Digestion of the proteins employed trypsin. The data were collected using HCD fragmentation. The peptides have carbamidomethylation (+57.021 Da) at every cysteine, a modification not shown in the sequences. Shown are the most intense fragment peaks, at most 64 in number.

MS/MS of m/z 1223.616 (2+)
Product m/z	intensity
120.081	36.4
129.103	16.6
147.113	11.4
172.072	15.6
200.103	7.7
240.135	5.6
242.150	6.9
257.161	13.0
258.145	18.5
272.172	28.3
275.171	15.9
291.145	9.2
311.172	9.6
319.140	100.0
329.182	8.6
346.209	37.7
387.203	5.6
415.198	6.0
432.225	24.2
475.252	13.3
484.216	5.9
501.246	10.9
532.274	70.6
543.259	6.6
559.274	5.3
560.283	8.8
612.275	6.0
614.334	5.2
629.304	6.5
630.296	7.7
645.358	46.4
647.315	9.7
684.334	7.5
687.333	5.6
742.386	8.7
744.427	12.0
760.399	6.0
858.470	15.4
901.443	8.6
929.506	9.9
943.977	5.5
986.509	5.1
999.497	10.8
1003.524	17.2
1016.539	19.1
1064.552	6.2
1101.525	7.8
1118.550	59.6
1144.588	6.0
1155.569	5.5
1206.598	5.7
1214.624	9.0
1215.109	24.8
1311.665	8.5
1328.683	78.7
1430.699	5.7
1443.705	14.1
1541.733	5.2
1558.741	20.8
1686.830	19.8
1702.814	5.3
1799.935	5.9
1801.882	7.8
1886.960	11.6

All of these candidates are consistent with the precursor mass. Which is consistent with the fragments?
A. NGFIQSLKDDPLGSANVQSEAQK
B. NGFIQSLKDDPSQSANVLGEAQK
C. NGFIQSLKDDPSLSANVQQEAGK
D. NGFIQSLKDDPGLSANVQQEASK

Select B (NGFIQSLKDDPSQSANVLGEAQK). The b and y ions that match come to 21 for A, 30 for B, 20 for C and 17 for D.

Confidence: 0.99
Marked peaks:
ion	m/z
imm(F)	120.081
y1-H2O	129.103
y1	147.113
b2	172.072
int. AQ	200.103
int. IQ	242.150
y2-H2O	257.161
y2-NH3	258.145
y2	275.171
a3	291.145
b3	319.140
y3-NH3	329.182
y3	346.209
b4-NH3	415.198
b4	432.225
y4	475.252
y5	532.274
b5-NH3	543.259
b5	560.283
b6-H2O	629.304
y6	645.358
b6	647.315
b7-H2O	742.386
y7	744.427
b7	760.399
y8	858.470
b17^2+	901.443
y9	929.506
y18^2+	943.977
b9	1003.524
y10	1016.539
y20^2+	1064.552
b10-NH3	1101.525
b10	1118.550
y11	1144.588
parent-NH3^2+	1215.109
y13-NH3	1311.665
y13	1328.683
b13	1430.699
y14	1443.705
y15	1558.741
y16	1686.830
b16	1702.814
b17	1801.882
y18	1886.960